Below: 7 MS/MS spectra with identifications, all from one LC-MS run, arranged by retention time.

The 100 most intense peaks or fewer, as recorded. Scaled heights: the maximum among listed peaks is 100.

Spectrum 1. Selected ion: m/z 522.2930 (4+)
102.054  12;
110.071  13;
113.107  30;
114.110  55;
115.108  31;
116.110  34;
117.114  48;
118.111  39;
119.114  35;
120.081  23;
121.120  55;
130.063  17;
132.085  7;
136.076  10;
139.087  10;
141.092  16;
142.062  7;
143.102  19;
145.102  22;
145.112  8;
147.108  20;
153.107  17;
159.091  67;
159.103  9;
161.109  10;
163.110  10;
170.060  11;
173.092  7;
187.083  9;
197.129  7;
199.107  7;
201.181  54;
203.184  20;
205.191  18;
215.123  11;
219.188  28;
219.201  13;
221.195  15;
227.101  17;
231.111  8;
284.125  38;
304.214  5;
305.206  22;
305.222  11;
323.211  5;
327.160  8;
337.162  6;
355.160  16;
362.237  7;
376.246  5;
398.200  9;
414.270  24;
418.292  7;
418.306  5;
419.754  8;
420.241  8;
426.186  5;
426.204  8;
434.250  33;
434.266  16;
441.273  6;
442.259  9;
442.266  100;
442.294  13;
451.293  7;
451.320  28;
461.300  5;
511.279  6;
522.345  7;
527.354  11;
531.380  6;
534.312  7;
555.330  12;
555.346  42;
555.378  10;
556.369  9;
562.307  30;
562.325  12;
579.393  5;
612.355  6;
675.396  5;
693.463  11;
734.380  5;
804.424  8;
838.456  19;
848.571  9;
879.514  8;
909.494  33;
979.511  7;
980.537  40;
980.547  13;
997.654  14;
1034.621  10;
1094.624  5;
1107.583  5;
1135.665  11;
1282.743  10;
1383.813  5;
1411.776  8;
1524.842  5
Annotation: 451.32 y1 | 304.21 y2++ | 848.57 y4 | 1034.62 y6 | 1135.67 y7 | 1282.74 y8 | 1411.78 y9 | 1524.84 y10 | 434.25 b1 | 562.31 b2 | 675.40 b3 | 804.42 b4 | 534.31 a2 | 102.05 imm(E) | 305.21 intact tag | 113.11 reporter ion | 114.11 reporter ion | 115.11 reporter ion | 116.11 reporter ion | 117.11 reporter ion | 118.11 reporter ion | 119.11 reporter ion | 121.12 reporter ion
Best hit: (+304.21)-EQIEFTADQLRK(+304.21)
Confidence: 90%
Not ruled out: none close
Elemental formula: C78[13C]14H152N24[15N]2O28 | Calculated mass: 2085.1680 Da | Precursor error: -12.0 ppm | Precursor neutral mass: 2085.143 Da | Residues whose order the peaks leave open: A7-D8, Q9-L10
Probable co-eluting peptide: (+304.21)-HIPEGAALEAEWNK(+304.21)K(+304.21) (5+, m/z 521.90): 555.35 b2 | 838.46 b5 | 909.49 b6 | 980.54 b7 | 997.65 y3 | 1383.81 y6

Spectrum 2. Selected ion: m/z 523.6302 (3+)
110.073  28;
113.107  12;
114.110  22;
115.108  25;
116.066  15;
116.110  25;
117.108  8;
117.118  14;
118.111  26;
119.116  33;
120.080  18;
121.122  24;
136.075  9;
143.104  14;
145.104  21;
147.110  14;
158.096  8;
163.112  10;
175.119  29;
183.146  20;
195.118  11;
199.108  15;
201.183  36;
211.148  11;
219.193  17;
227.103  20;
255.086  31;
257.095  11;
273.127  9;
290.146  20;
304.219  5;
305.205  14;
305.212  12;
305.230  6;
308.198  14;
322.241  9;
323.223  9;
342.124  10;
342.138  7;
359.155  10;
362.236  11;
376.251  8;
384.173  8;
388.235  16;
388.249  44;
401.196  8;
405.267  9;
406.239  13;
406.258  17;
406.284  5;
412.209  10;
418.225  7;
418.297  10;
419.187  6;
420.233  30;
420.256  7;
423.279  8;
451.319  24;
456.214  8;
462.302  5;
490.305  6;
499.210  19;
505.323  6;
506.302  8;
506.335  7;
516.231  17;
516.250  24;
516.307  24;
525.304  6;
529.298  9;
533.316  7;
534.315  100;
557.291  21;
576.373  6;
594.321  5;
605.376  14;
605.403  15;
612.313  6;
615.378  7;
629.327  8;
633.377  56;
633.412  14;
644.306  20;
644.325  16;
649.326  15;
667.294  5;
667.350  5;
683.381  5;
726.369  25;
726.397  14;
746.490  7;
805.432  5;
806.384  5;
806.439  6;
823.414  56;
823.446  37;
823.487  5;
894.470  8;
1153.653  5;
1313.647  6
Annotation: 175.12 y1 | 290.15 y2 | 419.19 y3 | 516.25 y4 | 629.33 y5 | 726.37 y6 | 823.45 y7 | 412.21 y7++ | 406.26 b1 | 534.32 b2 | 633.38 b3 | 746.49 b4 | 158.10 y1-NH3 | 273.13 y2-NH3 | 499.21 y4-NH3 | 612.31 y5-NH3 | 805.43 y7-H2O | 806.38 y7-NH3 | 516.31 b2-H2O | 615.38 b3-H2O | 506.34 a2 | 605.40 a3 | 308.20 internal IPP | 342.12 internal PED | 649.33 internal PPLPED | 305.21 intact tag | 113.11 reporter ion | 114.11 reporter ion | 115.11 reporter ion | 116.11 reporter ion | 117.11 reporter ion | 117.12 reporter ion | 118.11 reporter ion | 119.12 reporter ion | 121.12 reporter ion
Best hit: (+304.21)-TQVIPPLPEDR
Confidence: 99%
Not ruled out: none close
Elemental formula: C63[13C]7H117N18[15N]O21 | Calculated mass: 1567.8877 Da | Precursor error: -12.0 ppm | Precursor neutral mass: 1567.869 Da | Residues whose order the peaks leave open: none

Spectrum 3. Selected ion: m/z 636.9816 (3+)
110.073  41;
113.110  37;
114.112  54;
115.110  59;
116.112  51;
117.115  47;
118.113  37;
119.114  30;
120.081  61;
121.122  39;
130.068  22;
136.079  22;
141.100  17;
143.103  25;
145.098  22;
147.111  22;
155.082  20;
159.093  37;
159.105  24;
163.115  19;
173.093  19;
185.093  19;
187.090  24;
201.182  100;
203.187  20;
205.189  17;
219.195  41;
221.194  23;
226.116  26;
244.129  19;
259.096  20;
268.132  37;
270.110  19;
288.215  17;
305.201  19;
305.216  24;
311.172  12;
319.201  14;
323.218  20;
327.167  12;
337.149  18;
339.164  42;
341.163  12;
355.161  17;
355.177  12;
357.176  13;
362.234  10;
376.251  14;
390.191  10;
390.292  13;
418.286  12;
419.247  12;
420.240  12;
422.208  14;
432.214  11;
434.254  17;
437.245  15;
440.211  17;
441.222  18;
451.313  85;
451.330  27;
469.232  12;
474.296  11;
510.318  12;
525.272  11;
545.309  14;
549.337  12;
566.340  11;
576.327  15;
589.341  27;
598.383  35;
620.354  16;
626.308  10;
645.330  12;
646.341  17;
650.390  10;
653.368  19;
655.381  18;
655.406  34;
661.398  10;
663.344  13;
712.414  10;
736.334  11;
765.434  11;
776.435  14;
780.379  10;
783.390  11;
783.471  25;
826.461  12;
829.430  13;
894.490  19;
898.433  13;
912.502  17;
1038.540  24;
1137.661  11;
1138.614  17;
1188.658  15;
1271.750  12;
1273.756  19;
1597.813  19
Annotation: 451.31 y1 | 598.38 y2 | 655.41 y3 | 783.47 y4 | 912.50 y5 | 1137.66 y7 | 898.43 y13++ | 185.09 b2 | 357.18 b4 | 894.49 y5-H2O | 268.13 b3-H2O | 339.16 b4-H2O | 440.21 b5-H2O | 626.31 b6-H2O | 226.12 internal ATA-H2O | 244.13 internal ATA | 337.15 internal PQE-H2O | 355.16 internal PQE | 159.09 imm(W) | 305.22 intact tag | 113.11 reporter ion | 114.11 reporter ion | 115.11 reporter ion | 116.11 reporter ion | 117.12 reporter ion | 118.11 reporter ion | 119.11 reporter ion | 121.12 reporter ion
Best hit: (+42.01)-AATATWQPQEQGFK(+304.21)
Confidence: 99%
Not ruled out: none close
Elemental formula: C79[13C]7H129N22[15N]O26 | Calculated mass: 1907.9684 Da | Precursor error: -23.8 ppm | Precursor neutral mass: 1907.923 Da | Residues whose order the peaks leave open: T3-A4, T5-Q7, P8-Q9

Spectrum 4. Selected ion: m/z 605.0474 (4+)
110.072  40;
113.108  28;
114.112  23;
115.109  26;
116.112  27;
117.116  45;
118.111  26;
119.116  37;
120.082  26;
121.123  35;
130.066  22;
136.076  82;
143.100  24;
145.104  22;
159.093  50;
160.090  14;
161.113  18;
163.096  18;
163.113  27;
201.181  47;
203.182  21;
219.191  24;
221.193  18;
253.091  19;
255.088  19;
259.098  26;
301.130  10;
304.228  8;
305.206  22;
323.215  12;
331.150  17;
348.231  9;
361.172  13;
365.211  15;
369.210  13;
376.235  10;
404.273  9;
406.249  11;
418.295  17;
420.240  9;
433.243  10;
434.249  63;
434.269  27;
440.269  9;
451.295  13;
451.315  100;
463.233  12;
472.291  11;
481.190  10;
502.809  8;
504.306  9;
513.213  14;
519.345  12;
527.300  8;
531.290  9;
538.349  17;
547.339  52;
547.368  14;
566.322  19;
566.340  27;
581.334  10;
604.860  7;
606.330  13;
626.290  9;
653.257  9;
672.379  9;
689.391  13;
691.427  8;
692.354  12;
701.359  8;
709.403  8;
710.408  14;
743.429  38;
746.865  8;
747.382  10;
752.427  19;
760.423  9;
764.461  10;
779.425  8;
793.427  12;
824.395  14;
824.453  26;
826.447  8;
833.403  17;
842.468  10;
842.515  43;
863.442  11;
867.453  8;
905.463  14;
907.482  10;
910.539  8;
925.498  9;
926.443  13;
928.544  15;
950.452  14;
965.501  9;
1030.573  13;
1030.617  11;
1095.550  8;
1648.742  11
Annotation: 451.32 y1 | 566.34 y2 | 752.43 y3 | 867.45 y4 | 1095.55 y6 | 746.87 y9++ | 434.25 b1 | 547.34 b2 | 710.41 b3 | 824.45 b4 | 925.50 b5 | 833.40 b11++ | 926.44 b12++ | 907.48 b5-H2O | 1648.74 b11-NH3 | 824.40 b11-H2O++ | 406.25 a1 | 519.35 a2 | 513.21 internal PYHD | 626.29 internal PYHDI | 110.07 imm(H) | 136.08 imm(Y) | 159.09 imm(W) | 305.21 intact tag | 113.11 reporter ion | 114.11 reporter ion | 115.11 reporter ion | 116.11 reporter ion | 117.12 reporter ion | 118.11 reporter ion | 119.12 reporter ion
Best hit: (+304.21)-ELYNTPYHDIDWDK(+304.21)
Confidence: 99%
Not ruled out: none close
Elemental formula: C97[13C]14H161N25[15N]2O33 | Calculated mass: 2416.2160 Da | Precursor error: -23.0 ppm | Precursor neutral mass: 2416.160 Da | Residues whose order the peaks leave open: P6-H8, D9-I10

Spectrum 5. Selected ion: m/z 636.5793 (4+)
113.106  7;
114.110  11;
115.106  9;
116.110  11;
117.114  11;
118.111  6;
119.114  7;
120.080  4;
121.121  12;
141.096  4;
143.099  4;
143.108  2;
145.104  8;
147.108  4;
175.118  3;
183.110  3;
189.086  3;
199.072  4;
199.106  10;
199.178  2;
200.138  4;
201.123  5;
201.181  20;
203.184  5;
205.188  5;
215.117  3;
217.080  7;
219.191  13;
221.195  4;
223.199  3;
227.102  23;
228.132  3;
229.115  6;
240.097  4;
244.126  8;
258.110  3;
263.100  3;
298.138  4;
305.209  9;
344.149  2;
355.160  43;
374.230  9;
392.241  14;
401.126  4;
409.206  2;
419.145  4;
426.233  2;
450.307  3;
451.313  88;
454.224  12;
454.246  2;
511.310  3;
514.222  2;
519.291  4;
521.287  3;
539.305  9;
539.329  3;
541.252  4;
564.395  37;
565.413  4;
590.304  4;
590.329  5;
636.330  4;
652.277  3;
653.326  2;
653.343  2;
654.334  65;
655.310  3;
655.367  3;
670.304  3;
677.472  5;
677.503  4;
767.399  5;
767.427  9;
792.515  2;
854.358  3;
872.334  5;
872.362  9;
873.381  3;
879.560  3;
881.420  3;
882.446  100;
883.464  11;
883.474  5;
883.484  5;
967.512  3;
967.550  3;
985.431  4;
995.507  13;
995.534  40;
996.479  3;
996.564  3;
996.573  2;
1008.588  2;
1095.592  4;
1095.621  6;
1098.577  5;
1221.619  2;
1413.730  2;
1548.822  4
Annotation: 451.31 y1 | 564.40 y2 | 677.47 y3 | 792.52 y4 | 879.56 y5 | 1008.59 y6 | 1095.62 y7 | 1548.82 y11 | 392.24 b1 | 539.31 b2 | 654.33 b3 | 767.43 b4 | 882.45 b5 | 995.53 b6 | 1221.62 b8 | 653.34 y9-NH3++ | 521.29 b2-H2O | 511.31 a2 | 189.09 internal SE-CO | 199.07 internal SE-H2O | 199.11 internal PE-CO | 200.14 internal QV-CO | 201.12 internal DI-CO | 217.08 internal SE | 227.10 internal PE | 228.13 internal QV | 229.12 internal DI | 240.10 internal EQ-H2O | 258.11 internal EQ | 263.10 internal FD | 355.16 internal PEQ | 454.22 internal PEQV | 541.25 internal PEQVS | 670.30 internal PEQVSE | 305.21 intact tag | 113.11 reporter ion | 114.11 reporter ion | 115.11 reporter ion | 116.11 reporter ion | 117.11 reporter ion | 118.11 reporter ion | 119.11 reporter ion | 121.12 reporter ion | 883.46 b5 iso1
Best hit: (+304.21)-SFDIDLPEQVSESDLIK(+304.21)
Confidence: 99%
Not ruled out: none close
Elemental formula: C99[13C]14H183N25[15N]2O38 | Calculated mass: 2542.3628 Da | Precursor error: -29.3 ppm | Precursor neutral mass: 2542.288 Da | Residues whose order the peaks leave open: P7-E8, Q9-V10

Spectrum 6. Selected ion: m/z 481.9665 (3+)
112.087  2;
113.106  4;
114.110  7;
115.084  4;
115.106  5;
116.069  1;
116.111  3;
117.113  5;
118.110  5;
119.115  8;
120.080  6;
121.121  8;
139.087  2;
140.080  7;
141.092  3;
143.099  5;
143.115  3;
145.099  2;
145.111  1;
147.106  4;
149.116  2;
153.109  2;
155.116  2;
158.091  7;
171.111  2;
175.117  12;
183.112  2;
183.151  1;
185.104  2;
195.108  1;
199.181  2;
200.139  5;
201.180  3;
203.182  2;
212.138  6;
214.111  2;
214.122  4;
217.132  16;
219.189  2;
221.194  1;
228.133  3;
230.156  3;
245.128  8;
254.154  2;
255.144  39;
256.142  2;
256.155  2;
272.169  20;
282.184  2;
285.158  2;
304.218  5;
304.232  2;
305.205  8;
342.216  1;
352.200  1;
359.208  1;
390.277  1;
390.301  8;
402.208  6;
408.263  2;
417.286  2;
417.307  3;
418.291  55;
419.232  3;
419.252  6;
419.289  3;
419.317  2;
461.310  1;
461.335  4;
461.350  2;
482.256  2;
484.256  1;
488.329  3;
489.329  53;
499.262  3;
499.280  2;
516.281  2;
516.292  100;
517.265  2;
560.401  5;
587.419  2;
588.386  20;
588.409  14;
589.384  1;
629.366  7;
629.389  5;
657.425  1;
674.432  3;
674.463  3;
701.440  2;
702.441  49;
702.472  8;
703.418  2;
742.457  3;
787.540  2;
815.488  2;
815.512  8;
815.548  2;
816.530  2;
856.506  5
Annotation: 175.12 y1 | 272.17 y2 | 419.23 y3 | 516.29 y4 | 629.37 y5 | 742.46 y6 | 856.51 y7 | 418.29 b1 | 489.33 b2 | 588.41 b3 | 702.44 b4 | 815.51 b5 | 158.09 y1-NH3 | 255.14 y2-NH3 | 402.21 y3-NH3 | 499.26 y4-NH3 | 390.30 a1 | 461.34 a2 | 560.40 a3 | 143.12 internal AV-CO | 171.11 internal AV | 200.14 internal NL-CO | 217.13 internal PF-CO | 228.13 internal NL | 245.13 internal PF | 285.16 internal AVN | 112.09 imm(R-NH3) | 305.21 intact tag | 113.11 reporter ion | 114.11 reporter ion | 115.11 reporter ion | 116.11 reporter ion | 117.11 reporter ion | 118.11 reporter ion | 119.12 reporter ion | 121.12 reporter ion | 419.29 b1 iso1
Best hit: (+304.21)-LAVNLIPFPR
Confidence: 99%
Not ruled out: none close
Elemental formula: C62[13C]7H114N17[15N]O15 | Calculated mass: 1442.8916 Da | Precursor error: -9.7 ppm | Precursor neutral mass: 1442.878 Da | Residues whose order the peaks leave open: none

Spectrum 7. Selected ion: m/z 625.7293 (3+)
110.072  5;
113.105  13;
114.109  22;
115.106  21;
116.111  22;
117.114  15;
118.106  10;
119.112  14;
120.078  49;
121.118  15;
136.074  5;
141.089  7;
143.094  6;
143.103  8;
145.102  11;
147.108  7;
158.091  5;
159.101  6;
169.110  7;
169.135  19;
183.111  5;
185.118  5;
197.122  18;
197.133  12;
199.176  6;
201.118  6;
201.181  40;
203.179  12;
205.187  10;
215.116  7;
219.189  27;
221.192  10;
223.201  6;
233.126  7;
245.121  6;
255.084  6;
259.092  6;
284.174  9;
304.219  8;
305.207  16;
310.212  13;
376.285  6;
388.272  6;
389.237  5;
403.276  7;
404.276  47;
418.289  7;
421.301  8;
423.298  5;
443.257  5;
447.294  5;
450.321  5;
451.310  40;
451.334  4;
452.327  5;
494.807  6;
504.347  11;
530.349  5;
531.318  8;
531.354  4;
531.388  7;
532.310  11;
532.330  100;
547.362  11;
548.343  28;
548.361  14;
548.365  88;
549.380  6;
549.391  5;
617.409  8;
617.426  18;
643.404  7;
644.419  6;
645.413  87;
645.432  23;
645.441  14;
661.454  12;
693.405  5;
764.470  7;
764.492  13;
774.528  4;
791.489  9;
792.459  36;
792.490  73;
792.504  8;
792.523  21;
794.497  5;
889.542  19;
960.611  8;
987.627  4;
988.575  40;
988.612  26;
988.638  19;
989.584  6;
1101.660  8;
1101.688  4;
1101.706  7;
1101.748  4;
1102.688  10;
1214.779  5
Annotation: 451.31 y1 | 548.37 y2 | 661.45 y3 | 774.53 y4 | 404.28 b1 | 532.33 b2 | 645.43 b3 | 792.49 b4 | 889.54 b5 | 988.61 b6 | 1101.71 b7 | 1214.78 b8 | 644.42 y3-NH3 | 376.29 a1 | 504.35 a2 | 617.43 a3 | 764.49 a4 | 960.61 a6 | 310.21 internal PVI | 423.30 internal PVIL | 305.21 intact tag | 113.11 reporter ion | 114.11 reporter ion | 115.11 reporter ion | 116.11 reporter ion | 117.11 reporter ion | 118.11 reporter ion | 119.11 reporter ion | 121.12 reporter ion
Best hit: (+304.21)-VQLFPVILLPK(+304.21)
Confidence: 99%
Not ruled out: none close
Elemental formula: C78[13C]14H155N19[15N]2O19 | Calculated mass: 1874.2219 Da | Precursor error: -29.7 ppm | Precursor neutral mass: 1874.166 Da | Residues whose order the peaks leave open: none

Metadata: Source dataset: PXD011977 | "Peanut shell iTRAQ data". The sample comes from Arachis hypogaea. The sample: run type: fraction series; material: shell; extract: high-pH reversed-phase peptide fraction; itraq channels: mixed treatment conditions. The proteins underwent trypsin digestion. Instrument: TripleTOF 5600.